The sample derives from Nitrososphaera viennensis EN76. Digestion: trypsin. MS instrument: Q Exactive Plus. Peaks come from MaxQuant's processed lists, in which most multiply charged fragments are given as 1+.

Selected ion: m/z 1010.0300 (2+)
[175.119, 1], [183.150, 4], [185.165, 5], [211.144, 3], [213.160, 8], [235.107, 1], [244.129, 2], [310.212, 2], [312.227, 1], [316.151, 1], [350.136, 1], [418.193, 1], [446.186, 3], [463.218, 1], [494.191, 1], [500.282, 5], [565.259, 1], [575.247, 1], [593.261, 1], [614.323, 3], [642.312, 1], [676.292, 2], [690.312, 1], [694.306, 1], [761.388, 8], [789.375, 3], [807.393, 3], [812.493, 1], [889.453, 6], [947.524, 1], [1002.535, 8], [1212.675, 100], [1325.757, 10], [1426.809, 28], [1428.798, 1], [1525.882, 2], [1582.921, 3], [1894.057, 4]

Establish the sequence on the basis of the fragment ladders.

Precursor record: m/z 1010.0300 | charge 2+ | neutral mass 2018.045 Da.

The y series is read from the C-terminus and starts from water plus a proton (19.018):
y1 175.119: +156.101 = R
y(n) 500.282: +325.163 = residues left unassigned
y(n) 614.323: +114.041 = N
y(n) 761.388: +147.065 = F
y(n) 889.453: +128.065 = Q
y(n) 1002.535: +113.082 = L/I
y(n) 1212.675: +210.140 = a gap, perhaps L/I + P
y(n) 1325.757: +113.082 = L/I
y(n) 1426.809: +101.052 = T
y(n) 1525.882: +99.073 = V
y(n) 1582.921: +57.039 = G
MH+ - last y ion: 436.13 = residues left unassigned

b ladder, starting at 1.007 for a proton, read from the N-terminus:
b2 235.107: +234.100 = a gap, perhaps A + Y, or F + S, or H + P
b3 350.136: +115.029 = D
b5 494.191: +144.055 = a gap, perhaps G + S
b6 593.261: +99.070 = V
b7 694.306: +101.045 = T
b8 807.393: +113.087 = L/I

b 350.136 plus y 1582.921 differs from the neutral mass plus two protons by 87.00 = S

Partial sequence: [gap 234.100]DSGVTL[gap 210.140]LQFN[gap 325.163]R. Mass does not tell L from I, so L stands for either.

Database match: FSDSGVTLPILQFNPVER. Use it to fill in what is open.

234.100 Da is FS, whose residues add up to 234.100.
210.140 Da is PI, whose residues add up to 210.137.
325.163 Da is PVE, whose residues add up to 325.164.
Total: 2018.047 Da calculated, 2018.045 Da from the precursor.

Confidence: high, 99%
Peak assignments:
175.119: y(1)
183.150: internal LP-CO
211.144: internal LP
235.107: b(2)
244.129: internal SGV
350.136: b(3)
494.191: b(5)
500.282: y(4)
565.259: a(6)
575.247: b(6)-H2O
593.261: b(6)
614.323: y(5)
676.292: b(7)-H2O
694.306: b(7)
761.388: y(6)
789.375: b(8)-H2O
807.393: b(8)
889.453: y(7)
1002.535: y(8)
1212.675: y(10)
1325.757: y(11)
1426.809: y(12)
1525.882: y(13)
1582.921: y(14)